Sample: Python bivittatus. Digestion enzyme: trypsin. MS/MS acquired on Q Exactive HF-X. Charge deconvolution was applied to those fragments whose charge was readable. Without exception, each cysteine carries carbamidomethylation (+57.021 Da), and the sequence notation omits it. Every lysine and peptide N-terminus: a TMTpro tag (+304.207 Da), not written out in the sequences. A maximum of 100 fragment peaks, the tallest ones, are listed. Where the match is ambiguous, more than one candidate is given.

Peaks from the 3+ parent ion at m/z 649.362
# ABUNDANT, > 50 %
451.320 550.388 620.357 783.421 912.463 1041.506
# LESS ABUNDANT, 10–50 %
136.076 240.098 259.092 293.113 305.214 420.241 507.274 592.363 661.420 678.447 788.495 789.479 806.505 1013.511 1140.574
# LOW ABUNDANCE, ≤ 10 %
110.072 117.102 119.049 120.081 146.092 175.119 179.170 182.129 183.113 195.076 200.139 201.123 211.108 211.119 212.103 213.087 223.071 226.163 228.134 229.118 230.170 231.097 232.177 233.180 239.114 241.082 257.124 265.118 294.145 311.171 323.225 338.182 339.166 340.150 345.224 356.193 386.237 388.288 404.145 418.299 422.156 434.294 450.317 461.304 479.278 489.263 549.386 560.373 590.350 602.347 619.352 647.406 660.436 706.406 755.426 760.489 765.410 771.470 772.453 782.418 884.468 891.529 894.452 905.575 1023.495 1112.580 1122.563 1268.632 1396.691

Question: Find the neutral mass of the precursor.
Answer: By the relation M = (m/z − 1.00728) × 3, M is 1945.064 Da.

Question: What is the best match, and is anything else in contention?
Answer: DSLYEEVQQVK, 0.99

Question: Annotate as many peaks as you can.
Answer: y1 (451.320); y1++ (226.163); y2 (550.388); y3 (678.447); y4 (806.505); y5 (905.575); b1 (420.241); b2 (507.274); b3 (620.357); b4 (783.421); b5 (912.463); b6 (1041.506); b7 (1140.574); b8 (1268.632); b9 (1396.691); y1-NH3 (434.294); y3-H2O (660.436); y3-NH3 (661.420); y4-H2O (788.495); y4-NH3 (789.479); b2-H2O (489.263); b3-H2O (602.347); b4-H2O (765.410); b5-H2O (894.452); b6-H2O (1023.495); b7-H2O (1122.563); a2 (479.278); a3 (592.363); a4 (755.426); a5 (884.468); a6 (1013.511); a7 (1112.580); int(SL-H2O) (183.113); int(VQ-CO) (200.139); int(SL) (201.123); int(EV-H2O) (211.108); int(VQ) (228.134); int(EV) (229.118); int(EE-CO) (231.097); int(EE-H2O) (241.082); int(QQ) (257.124); int(EE) (259.092); int(YE-CO) (265.118); int(YE) (293.113); int(VQQ) (356.193); int(YEE-H2O) (404.145); int(YEE) (422.156); Imm-Y (136.076); whole tag (305.214)

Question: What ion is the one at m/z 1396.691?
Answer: It is b9 at m/z 1396.691: the first 9 residues (DSLYEEVQQ), charge 1+.

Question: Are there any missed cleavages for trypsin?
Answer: No missed sites.

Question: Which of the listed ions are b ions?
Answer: b1, b2, b3, b4, b5, b6, b7, b8 and b9.

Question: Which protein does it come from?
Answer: Nestin (NES, A0A9F2R6X5), residues 87 to 97.